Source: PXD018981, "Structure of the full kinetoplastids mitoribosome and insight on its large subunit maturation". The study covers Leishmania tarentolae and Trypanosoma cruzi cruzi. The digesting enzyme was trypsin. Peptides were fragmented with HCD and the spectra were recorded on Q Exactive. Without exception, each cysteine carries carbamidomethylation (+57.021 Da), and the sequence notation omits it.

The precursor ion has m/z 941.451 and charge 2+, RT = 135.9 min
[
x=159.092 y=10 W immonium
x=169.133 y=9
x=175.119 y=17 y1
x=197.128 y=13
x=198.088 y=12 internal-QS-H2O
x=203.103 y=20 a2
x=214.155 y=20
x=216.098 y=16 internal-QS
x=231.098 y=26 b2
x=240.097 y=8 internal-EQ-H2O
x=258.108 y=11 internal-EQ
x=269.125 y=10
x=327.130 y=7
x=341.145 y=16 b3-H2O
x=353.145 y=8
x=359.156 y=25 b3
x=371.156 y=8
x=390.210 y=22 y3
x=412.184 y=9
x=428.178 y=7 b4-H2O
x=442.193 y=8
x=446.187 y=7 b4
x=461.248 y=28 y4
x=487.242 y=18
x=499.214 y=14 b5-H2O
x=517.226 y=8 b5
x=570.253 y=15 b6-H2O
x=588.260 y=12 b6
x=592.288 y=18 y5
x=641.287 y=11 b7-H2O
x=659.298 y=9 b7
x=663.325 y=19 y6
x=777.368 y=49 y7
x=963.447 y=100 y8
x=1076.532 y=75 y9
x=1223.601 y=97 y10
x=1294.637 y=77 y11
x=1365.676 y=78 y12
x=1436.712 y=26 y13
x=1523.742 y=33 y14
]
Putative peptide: TEQSAAAFLWNAMASQR
Certainty: very high
Modified residues: none | Theoretical neutral mass: 1880.8839 Da | Bonds covered: 14 of 16 | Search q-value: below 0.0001